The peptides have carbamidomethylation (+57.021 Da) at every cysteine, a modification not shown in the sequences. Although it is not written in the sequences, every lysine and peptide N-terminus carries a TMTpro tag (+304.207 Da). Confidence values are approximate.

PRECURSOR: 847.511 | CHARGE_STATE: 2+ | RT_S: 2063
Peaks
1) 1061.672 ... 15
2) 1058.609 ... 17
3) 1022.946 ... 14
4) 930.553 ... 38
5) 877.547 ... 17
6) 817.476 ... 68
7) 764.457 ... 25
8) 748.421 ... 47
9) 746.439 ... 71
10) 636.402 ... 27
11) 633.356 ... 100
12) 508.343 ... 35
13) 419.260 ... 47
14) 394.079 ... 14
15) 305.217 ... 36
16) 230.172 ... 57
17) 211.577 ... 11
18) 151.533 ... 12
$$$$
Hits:
- NVDLAIQQGK | 99%
Modifications: only the fixed ones
Formula: C62[13C]14H130N16[15N]4O22
Calculated monoisotopic mass: 1693.0020 Da
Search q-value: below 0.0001
Source protein: DmX-like protein 1 (Dmxl1, Q6PNC0)
Taxon: Mus musculus
Assignments: 633.356 -> b3 | 746.439 -> b4 | 817.476 -> b5 | 419.260 -> b1 | 930.553 -> b6 | 305.217 -> tag ion | 508.343 -> y2 | 636.402 -> y3 | 764.457 -> y4 | 1058.609 -> b7 | 877.547 -> y5 | 1061.672 -> y7

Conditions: The sample comes from Mus musculus. Conditions of this sample: material: medial prefrontal cortex. Protease used: trypsin. Run on Orbitrap Fusion Lumos.